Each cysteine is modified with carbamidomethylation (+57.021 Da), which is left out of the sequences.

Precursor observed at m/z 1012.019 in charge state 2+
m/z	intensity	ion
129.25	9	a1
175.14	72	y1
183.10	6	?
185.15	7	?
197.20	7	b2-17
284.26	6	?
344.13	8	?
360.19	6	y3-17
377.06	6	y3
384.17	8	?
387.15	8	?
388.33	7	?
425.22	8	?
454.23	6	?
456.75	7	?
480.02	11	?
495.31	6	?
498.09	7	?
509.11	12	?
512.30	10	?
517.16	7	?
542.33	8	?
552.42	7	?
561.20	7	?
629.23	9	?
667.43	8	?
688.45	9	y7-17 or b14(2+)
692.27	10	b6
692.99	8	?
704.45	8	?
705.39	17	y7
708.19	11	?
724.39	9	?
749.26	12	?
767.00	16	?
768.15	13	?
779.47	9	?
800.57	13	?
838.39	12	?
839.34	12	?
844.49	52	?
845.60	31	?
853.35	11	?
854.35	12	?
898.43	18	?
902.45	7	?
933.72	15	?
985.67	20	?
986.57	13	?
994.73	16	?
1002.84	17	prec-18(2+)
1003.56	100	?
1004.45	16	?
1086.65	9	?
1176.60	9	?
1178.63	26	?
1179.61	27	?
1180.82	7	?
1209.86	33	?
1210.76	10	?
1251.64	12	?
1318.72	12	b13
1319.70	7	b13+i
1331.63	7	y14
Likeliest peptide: RGHEVIIQAGAGEGSAISDR
P(correct): 0.99
Elemental formula: C83H139N29O30; Bonds covered: 4 of 19; Organism: Mycolicibacterium smegmatis

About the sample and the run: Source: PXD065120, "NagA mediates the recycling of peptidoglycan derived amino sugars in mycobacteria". Organism of origin: Mycolicibacterium smegmatis. The sample: material: whole cells; medium: Middlebrook 7H9; time: mid-exponential phase (OD600 0.8); genotype: wild type. The proteins were cleaved with trypsin. Acquisition instrument: Orbitrap Fusion. Fragments were measured at unit resolution, so match them within 0.5 m/z.